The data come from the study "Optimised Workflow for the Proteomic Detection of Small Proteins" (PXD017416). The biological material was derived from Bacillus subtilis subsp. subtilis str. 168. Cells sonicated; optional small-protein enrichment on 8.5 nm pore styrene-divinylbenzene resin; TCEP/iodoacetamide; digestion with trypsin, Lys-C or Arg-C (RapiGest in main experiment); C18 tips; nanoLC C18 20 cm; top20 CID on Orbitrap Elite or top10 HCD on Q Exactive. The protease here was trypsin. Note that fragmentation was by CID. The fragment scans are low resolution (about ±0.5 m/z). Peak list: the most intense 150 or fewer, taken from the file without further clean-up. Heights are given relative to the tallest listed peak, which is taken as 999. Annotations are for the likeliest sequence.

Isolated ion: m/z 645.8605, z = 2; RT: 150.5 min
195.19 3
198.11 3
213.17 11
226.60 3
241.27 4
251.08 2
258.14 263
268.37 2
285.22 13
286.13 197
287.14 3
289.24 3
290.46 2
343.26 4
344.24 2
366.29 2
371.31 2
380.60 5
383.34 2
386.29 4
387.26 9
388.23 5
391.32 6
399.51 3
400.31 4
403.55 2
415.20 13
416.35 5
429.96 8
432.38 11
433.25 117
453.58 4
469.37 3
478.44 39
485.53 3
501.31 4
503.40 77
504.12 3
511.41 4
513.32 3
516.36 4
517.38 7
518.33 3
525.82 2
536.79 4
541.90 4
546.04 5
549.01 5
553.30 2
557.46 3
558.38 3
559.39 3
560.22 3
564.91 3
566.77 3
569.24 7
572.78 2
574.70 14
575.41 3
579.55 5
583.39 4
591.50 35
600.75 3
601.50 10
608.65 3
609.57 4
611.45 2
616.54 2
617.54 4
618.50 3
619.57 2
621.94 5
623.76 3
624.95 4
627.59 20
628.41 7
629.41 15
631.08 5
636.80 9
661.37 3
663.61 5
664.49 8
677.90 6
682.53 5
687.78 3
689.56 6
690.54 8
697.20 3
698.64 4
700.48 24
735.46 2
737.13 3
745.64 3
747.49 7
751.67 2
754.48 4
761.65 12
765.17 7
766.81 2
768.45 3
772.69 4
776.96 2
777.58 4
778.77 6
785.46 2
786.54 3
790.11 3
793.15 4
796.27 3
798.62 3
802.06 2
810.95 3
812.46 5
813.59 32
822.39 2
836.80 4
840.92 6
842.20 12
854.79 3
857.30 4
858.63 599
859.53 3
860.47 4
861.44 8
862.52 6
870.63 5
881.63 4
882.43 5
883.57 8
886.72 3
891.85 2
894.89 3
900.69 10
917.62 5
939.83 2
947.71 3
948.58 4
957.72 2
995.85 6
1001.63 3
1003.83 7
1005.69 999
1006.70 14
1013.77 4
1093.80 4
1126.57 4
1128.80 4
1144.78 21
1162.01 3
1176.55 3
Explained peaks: y9 = 1005.69, y8 = 858.63, a2 = 258.14, b2 = 286.13, b3 = 433.25, y9^2 = 503.40, y4 = 478.44, y5 = 591.50, b7 = 813.59, b6 = 700.48, b10 = 1144.78, y9 13C = 1006.70, y8 13C = 859.53
Best candidate: (cam)-DIFPAVLSLMK (prob. 0.55); else D(cam)IFPAVLSLMK (prob. 0.15)
The site of the modification is ambiguous.
Neutral mass: 1289.706 Da